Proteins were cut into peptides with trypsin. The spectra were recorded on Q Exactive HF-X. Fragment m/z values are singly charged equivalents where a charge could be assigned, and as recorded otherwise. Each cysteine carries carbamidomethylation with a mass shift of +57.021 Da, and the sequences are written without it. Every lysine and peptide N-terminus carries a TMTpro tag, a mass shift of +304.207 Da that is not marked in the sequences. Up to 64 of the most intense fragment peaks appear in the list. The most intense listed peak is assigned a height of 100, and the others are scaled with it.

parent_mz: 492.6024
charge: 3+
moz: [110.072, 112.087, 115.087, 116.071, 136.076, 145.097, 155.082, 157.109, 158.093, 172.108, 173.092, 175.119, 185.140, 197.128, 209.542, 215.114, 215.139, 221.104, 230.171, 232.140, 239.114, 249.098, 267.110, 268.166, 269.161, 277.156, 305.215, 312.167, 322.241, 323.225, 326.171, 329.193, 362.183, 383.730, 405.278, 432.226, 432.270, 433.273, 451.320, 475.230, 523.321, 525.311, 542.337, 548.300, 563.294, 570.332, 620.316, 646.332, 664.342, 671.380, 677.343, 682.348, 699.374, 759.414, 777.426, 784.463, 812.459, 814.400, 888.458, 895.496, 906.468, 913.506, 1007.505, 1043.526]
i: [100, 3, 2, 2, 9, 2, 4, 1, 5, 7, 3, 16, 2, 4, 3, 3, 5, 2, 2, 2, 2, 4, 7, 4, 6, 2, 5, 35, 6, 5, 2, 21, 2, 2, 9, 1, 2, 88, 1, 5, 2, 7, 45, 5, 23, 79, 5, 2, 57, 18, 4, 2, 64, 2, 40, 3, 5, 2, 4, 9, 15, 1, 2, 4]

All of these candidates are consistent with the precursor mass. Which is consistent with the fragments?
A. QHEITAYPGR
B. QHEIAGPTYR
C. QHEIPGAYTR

A, peptide QHEITAYPGR.

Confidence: very strong, 99%
Ion assignments:
y1+ +R: 175.119
y2+ +G: 232.140
y3+ +P: 329.193
y5+ +AY: 563.294
y6+ +T: 664.342
y7+ +I: 777.426
y8+ +E: 906.468
y9+ +H: 1043.526
b1+ +Q: 433.273
b2+ +H: 570.332
b3+ +E: 699.374
b4+ +I: 812.459
b5+ +T: 913.506
y1-H2O+: 157.109
y1-NH3+: 158.093
y2-NH3+: 215.114
y3-NH3+: 312.167
y4-NH3+: 475.230
y6-H2O+: 646.332
y7-H2O+: 759.414
y8-H2O+: 888.458
b2-NH3++: 277.156
b3-NH3+: 682.348
b5-H2O+: 895.496
a1+: 405.278
a2+: 542.337
a3+: 671.380
a4+: 784.463
int TA-CO: 145.097
int PG: 155.082
int TA: 173.092
int IT-H2O: 197.128
int IT: 215.139
int HE-CO: 239.114
int HE-H2O: 249.098
int HE: 267.110
imm(H): 110.072
imm(R-NH3): 112.087
imm(Y): 136.076
cleaved tag: 305.215